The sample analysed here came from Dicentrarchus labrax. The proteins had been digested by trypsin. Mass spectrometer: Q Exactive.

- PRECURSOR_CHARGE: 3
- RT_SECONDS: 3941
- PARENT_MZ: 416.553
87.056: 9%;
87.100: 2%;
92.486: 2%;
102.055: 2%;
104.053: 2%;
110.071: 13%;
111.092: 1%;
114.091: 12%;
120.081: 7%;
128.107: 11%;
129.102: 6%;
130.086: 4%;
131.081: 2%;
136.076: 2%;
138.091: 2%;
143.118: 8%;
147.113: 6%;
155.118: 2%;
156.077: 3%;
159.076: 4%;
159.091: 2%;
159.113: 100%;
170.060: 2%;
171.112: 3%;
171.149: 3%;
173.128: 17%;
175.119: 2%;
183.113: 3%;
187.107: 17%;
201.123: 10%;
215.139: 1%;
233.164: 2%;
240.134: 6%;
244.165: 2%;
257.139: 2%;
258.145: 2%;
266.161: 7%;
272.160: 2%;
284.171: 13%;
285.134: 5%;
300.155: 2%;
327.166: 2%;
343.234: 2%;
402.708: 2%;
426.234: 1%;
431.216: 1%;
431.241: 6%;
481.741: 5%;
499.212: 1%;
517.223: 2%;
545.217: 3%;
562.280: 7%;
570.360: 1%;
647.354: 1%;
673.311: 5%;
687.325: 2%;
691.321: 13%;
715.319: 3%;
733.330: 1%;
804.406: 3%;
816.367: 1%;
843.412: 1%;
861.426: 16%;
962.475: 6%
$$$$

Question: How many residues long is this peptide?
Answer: A total of 11 residues.

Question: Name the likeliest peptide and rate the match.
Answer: SVVTGIEMFHK - very strong

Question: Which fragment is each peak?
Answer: 147.11 y1, 284.17 y2, 431.24 y3, 562.28 y4, 691.32 y5, 804.41 y6, 402.71 y6 2+, 861.43 y7, 431.22 y7 2+, 962.48 y8, 481.74 y8 2+, 187.11 b2, 129.10 y1-H2O, 130.09 y1-NH3, 266.16 y2-H2O, 673.31 y5-H2O, 843.41 y7-H2O, 426.23 b5-H2O, 159.11 a2, 131.08 internal TG-CO, 143.12 internal GI-CO, 159.08 internal TG, 171.11 internal GI, 173.13 internal VT-CO, 183.11 internal VT-H2O, 201.12 internal VT, 240.13 internal VTG-H2O, 257.14 internal FH-CO, 258.15 internal VTG, 272.16 internal TGI, 285.13 internal FH, 300.16 internal GIE, 545.22 internal EMFH, 102.06 imm. E, 104.05 imm. M, 110.07 imm. H, 120.08 imm. F

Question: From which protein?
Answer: Elongation factor Tu (tufm, A0A8P4GFF2), residues 304 to 314.